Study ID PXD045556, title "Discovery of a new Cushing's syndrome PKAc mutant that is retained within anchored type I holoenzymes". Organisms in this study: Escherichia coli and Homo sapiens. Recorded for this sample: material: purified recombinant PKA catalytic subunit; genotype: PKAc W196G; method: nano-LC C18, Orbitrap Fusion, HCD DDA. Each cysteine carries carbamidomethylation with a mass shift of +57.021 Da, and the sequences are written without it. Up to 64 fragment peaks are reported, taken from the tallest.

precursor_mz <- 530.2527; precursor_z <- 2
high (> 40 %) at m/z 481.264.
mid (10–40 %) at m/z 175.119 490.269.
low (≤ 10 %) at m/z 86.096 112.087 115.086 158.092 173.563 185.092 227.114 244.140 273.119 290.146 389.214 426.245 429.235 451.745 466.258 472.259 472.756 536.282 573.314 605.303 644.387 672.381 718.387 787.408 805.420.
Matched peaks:
| m/z | ion |
|---|---|
| 175.12 | y1 +R |
| 605.30 | b5 |
| 718.39 | b6 +L |
| 158.09 | y1-17 |
| 805.42 | y7-98 |
| 787.41 | b7-98 |
| 244.14 | a2 |
| 481.26 | precursor-98^2 |
| 86.10 | imm. L/I |
| 112.09 | imm. R-17 |
Best match: RDYAVLS(+79.97)R
Certainty: firm, 99%
PTMs: phosphorylation on S7; Chemical formula: C42H71N14O16P; Share of listed intensity explained: 70%; Neutral mass: 1058.491 Da